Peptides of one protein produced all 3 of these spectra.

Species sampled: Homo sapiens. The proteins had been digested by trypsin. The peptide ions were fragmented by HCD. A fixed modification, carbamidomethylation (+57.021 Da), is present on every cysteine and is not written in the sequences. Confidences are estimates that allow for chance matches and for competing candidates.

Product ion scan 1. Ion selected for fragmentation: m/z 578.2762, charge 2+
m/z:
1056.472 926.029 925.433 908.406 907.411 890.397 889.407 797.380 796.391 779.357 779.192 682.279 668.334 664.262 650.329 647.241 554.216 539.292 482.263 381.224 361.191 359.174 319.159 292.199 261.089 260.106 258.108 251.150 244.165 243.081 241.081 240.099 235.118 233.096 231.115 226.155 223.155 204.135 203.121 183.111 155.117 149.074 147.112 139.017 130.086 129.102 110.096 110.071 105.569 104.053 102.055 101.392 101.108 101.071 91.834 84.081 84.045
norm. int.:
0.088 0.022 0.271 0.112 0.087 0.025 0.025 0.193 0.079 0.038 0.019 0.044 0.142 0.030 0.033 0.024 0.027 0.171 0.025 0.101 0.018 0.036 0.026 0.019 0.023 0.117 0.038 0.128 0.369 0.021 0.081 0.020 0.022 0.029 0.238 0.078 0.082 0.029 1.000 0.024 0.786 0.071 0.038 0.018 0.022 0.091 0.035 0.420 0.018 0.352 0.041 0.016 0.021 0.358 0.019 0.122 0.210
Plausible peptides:
1. VMQEQ(deam)GTHPK [0.99]
Fragment matches: 147.112 (y1), 244.165 (y2), 381.224 (y3), 539.292 (y5), 668.334 (y6), 797.380 (y7), 925.433 (y8), 1056.472 (y9), 231.115 (b2), 359.174 (b3), 129.102 (y1-H2O), 130.086 (y1-NH3), 226.155 (y2-H2O), 650.329 (y6-H2O), 908.406 (y8-NH3), 203.121 (a2), 235.118 (internal HP), 240.099 (internal QE-H2O), 258.108 (internal QE), 260.106 (internal MQ), 84.045 (immonium E-H2O), 84.081 (immonium K-NH3), 101.071 (immonium Q), 101.108 (immonium K), 102.055 (immonium E), 104.053 (immonium M), 110.071 (immonium H)

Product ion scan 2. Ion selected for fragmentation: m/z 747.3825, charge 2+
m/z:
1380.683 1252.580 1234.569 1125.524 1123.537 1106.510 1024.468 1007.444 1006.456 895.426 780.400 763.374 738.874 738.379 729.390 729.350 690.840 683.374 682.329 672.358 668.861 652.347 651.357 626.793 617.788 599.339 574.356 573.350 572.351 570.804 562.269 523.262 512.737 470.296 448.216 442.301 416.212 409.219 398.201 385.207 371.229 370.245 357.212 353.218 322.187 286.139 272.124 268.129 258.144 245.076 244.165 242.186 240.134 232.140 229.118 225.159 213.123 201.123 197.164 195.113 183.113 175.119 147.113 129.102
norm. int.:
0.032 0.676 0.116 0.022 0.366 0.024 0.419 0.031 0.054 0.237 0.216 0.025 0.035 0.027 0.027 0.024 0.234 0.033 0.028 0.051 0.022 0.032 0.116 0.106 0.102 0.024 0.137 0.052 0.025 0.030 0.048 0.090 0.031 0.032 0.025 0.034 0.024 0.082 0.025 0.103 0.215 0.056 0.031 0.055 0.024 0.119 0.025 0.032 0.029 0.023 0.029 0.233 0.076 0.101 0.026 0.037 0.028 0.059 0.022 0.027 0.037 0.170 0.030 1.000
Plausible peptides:
1. LKQ(deam)VEDEKNSFR [0.99]
Fragment matches: 175.119 (y1), 322.187 (y2), 409.219 (y3), 523.262 (y4), 651.357 (y5), 780.400 (y6), 895.426 (y7), 448.216 (y7^2), 1024.468 (y8), 512.737 (y8^2), 1123.537 (y9), 562.269 (y9^2), 1252.580 (y10), 626.793 (y10^2), 1380.683 (y11), 690.840 (y11^2), 242.186 (b2), 371.229 (b3), 470.296 (b4), 599.339 (b5), 763.374 (y6-NH3), 1006.456 (y8-H2O), 1007.444 (y8-NH3), 1106.510 (y9-NH3), 1234.569 (y10-H2O), 617.788 (y10-H2O^2), 682.329 (y11-NH3^2), 225.159 (b2-NH3), 353.218 (b3-H2O), 442.301 (a4), 738.379 (precursor-H2O^2), 738.874 (precursor-NH3^2), 201.123 (internal Q(deam)V-CO), 229.118 (internal Q(deam)V), 245.076 (internal ED), 258.144 (internal KQ(deam)), 357.212 (internal KQ(deam)V)

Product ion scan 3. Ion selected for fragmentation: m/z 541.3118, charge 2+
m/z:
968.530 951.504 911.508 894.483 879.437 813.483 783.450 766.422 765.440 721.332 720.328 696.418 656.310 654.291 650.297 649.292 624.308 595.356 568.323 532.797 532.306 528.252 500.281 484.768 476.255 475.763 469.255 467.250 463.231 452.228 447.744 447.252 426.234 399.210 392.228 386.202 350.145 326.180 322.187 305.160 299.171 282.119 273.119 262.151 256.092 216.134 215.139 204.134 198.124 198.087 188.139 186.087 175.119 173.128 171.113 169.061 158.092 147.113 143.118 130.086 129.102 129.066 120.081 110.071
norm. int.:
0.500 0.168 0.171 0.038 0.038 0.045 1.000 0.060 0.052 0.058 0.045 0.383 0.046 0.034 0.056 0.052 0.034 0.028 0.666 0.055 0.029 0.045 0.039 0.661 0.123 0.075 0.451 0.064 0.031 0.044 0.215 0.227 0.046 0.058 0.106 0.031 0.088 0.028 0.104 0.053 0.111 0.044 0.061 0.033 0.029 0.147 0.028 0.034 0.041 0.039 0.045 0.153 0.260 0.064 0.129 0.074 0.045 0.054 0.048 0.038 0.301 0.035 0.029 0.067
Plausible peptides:
1. IGQSKVFFR [0.99]
Fragment matches: 175.119 (y1), 322.187 (y2), 469.255 (y3), 568.323 (y4), 696.418 (y5), 783.450 (y6), 392.228 (y6^2), 911.508 (y7), 968.530 (y8), 484.768 (y8^2), 171.113 (b2), 299.171 (b3), 386.202 (b4), 158.092 (y1-NH3), 305.160 (y2-NH3), 452.228 (y3-NH3), 765.440 (y6-H2O), 766.422 (y6-NH3), 894.483 (y7-NH3), 447.252 (y7-H2O^2), 447.744 (y7-NH3^2), 951.504 (y8-NH3), 475.763 (y8-H2O^2), 476.255 (y8-NH3^2), 595.356 (b6-H2O), 143.118 (a2), 532.306 (precursor-H2O^2), 532.797 (precursor-NH3^2), 186.087 (internal GQ), 188.139 (internal SK-CO), 198.124 (internal SK-H2O), 216.134 (internal SK), 273.119 (internal GQS), 120.081 (immonium F)

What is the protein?
Myosin-9 (MYH9, P35579).